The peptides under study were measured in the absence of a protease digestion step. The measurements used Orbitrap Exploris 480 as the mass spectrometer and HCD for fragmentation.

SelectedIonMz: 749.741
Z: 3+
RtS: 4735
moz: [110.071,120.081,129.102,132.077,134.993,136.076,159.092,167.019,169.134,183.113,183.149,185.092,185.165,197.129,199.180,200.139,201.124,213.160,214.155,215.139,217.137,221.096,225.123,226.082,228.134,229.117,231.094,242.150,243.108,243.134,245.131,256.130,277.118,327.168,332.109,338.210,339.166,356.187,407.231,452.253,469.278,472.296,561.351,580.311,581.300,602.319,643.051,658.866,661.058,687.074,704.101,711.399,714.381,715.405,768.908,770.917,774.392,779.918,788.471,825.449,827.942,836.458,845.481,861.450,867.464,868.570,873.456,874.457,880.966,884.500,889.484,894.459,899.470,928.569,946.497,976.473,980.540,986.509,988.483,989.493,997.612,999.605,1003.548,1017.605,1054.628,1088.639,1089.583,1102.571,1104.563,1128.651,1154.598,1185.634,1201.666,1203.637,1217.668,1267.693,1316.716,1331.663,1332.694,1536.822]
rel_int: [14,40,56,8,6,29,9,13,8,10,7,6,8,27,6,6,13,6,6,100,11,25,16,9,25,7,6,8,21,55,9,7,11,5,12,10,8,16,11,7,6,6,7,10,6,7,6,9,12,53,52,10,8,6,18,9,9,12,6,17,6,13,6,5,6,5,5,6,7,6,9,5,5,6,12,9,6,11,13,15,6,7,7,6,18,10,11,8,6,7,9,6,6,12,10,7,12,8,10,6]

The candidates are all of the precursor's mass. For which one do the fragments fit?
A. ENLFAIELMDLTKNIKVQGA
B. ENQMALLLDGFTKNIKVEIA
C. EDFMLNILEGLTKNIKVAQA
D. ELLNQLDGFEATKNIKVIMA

Choose D, ELLNQLDGFEATKNIKVIMA. The b and y ion matches total 1 for A, 0 for B, 1 for C and 14 for D.

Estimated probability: 99%
Marked peaks:
y2 221.096
y5 561.351
y7 788.471
y9 1017.605
y10 1088.639
y11 1217.668
y14 1536.822
y14²⁺ 768.908
y15²⁺ 825.449
y16²⁺ 889.484
y17²⁺ 946.497
b2 243.134
b6 711.399
b12 1331.663
y9-H2O 999.605
y16-NH3²⁺ 880.966
b2-H2O 225.123
b3-H2O 338.210
b4-H2O 452.253
b5-H2O 580.311
b5-NH3 581.300
b16-NH3²⁺ 899.470
a2 215.139
int LLNQ 469.278
int KVIM 472.296
imm F 120.081